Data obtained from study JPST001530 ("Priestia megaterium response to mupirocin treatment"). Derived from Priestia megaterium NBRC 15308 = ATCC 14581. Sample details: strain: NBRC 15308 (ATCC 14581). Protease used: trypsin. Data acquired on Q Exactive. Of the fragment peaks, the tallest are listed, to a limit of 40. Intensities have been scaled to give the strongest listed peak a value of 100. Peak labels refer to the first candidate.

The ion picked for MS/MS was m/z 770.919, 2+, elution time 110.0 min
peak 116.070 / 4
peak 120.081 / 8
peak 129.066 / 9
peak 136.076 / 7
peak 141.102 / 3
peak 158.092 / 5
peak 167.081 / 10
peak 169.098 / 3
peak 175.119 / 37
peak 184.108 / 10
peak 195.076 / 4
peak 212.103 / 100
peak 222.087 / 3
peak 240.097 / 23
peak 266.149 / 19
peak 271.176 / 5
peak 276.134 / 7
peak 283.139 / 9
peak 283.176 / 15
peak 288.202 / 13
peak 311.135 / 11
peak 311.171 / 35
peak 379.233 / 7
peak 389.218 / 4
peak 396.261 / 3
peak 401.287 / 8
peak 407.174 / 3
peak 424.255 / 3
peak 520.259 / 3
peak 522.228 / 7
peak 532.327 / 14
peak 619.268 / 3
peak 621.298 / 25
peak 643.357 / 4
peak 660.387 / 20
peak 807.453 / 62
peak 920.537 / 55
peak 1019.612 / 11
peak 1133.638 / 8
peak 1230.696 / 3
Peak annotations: y1 at 175.12, y2 at 288.20, y3 at 401.29, y4 at 532.33, y5 at 660.39, y6 at 807.45, y7 at 920.54, y8 at 1019.61, y9 at 1133.64, y10 at 1230.70, b2 at 240.10, b3 at 311.14, b5 at 522.23, b6 at 621.30, y1-NH3 at 158.09, y2-NH3 at 271.18, y5-NH3 at 643.36, b2-H2O at 222.09, a2 at 212.10, a3 at 283.14, AP-CO internal at 141.10, AP internal at 169.10, FQ internal at 276.13, PNV internal at 311.17, LFQ internal at 389.22, FQM internal at 407.17, PNVL internal at 424.26, LFQM internal at 520.26, imm. F at 120.08
What it could be:
* [Gln->pyro-Glu]-QQAPNVLFQMLLR (firm, 99%)
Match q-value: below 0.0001